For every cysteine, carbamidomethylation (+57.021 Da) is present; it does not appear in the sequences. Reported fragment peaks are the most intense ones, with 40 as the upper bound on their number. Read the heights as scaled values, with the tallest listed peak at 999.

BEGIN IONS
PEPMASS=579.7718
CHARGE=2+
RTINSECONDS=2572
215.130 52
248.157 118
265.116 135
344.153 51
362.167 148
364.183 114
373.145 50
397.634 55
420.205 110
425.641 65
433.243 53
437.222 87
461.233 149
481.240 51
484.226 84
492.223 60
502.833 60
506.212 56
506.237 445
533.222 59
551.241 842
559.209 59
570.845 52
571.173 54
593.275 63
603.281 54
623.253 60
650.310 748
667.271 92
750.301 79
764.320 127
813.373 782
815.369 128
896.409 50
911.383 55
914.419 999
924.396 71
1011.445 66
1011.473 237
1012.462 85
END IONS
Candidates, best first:
1. FPTYVMGDTK: very high
Molecular formula: C53H79N11O16S; Mass error: -11.8 ppm; Explained intensity: 74%; Neutral mass: 1157.529 Da
Identified fragments: 914.419 y8, 551.241 y5, 813.373 y7, 650.310 y6, 506.237 y9^2, 1011.473 y9, 461.233 int PTYV, 362.167 int PTY, 265.116 int TY, 248.157 y2, 364.183 int TYV, 420.205 y4, 911.383 b8, 896.409 y8-H2O

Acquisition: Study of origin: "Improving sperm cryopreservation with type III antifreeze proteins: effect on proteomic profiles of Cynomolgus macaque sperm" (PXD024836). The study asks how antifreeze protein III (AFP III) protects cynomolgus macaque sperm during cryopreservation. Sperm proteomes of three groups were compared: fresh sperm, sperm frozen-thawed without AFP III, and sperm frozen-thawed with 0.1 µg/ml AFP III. Recorded for this sample: organism: Macaca fascicularis; material: sperm. Proteins were proteolysed with trypsin. The instrument used was timsTOF Pro.